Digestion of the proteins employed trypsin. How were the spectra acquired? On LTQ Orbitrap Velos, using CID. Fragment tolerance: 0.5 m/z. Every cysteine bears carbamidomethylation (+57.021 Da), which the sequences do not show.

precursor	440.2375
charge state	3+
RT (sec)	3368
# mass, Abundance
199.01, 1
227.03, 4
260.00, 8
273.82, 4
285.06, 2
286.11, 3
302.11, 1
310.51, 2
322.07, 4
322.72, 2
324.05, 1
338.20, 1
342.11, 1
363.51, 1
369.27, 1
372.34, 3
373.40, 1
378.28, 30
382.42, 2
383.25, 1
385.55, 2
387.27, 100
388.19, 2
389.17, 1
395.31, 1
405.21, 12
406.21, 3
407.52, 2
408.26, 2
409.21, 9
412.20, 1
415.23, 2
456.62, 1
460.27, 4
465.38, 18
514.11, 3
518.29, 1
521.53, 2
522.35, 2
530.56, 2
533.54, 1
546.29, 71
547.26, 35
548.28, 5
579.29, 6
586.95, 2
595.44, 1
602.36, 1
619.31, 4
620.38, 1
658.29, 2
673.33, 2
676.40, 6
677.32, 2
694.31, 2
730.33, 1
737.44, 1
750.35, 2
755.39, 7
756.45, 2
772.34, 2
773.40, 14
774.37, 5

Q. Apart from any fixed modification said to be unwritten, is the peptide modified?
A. Nope.

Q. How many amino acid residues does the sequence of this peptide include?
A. It has 11 residues.

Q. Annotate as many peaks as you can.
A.
y4 460.27
y6 +ES 676.40
y7 +P 773.40
y7²⁺ 387.27
b2 +RE 286.11
b4 +FL 546.29
b4²⁺ 273.82
b8²⁺ 465.38
b3-H2O 415.23
a3 405.21
y6 M+1 677.32
y7 M+1 774.37

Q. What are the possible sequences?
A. {"REFLPESAELK": "99%"}